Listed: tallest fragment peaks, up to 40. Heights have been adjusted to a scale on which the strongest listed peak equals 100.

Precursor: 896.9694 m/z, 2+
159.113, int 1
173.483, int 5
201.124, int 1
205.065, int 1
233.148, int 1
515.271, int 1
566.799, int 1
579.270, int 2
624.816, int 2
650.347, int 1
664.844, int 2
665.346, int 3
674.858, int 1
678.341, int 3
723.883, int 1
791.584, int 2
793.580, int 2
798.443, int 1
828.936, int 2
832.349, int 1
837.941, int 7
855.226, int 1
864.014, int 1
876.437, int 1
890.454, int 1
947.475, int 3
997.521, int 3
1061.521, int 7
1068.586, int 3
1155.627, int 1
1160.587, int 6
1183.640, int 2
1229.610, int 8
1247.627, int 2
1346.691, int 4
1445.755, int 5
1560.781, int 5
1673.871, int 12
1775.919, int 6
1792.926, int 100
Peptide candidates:
1) GM[Oxidation]AFRVPTANVSVVDLT: secure, 99%
Mods: oxidation on M2
Molecular formula: C78H129N21O25S
Calculated monoisotopic mass: 1791.9189 Da
Explained intensity: 79%
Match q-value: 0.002
Protein: Glyceraldehyde-3-phosphate dehydrogenase (GAPDH, P04406)
Position in protein: 230-246
Species: Homo sapiens
Observed mass: 1791.924 Da
Fragment matches: {"b2": 205.07, "y2": 233.15, "b5-64": 515.27, "b5": 579.27, "a6": 650.35, "b13-18^2+": 664.84, "b6": 678.34, "b16-17^2+": 828.94, "b8": 876.44, "b9": 947.48, "b10-64": 997.52, "b10": 1061.52, "b11": 1160.59, "b12-18": 1229.61, "b12": 1247.63, "b13": 1346.69, "b14": 1445.76, "b15": 1560.78, "b16": 1673.87, "precursor": 1792.93}

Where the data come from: Organism: Homo sapiens. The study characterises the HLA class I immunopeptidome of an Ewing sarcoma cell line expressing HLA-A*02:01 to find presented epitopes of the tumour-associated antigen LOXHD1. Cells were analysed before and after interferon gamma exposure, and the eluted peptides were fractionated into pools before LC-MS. Experimental condition: run type: fraction series; strain: SK-N-MC expressing HLA-A*02:01; material: cells; health: Ewing sarcoma; treatment: untreated; extract: HLA class I peptides (bb7.2 immunoprecipitation); fraction: 6. No enzymatic digestion preceded the measurement of these peptides. Instrument for these spectra: Orbitrap Fusion.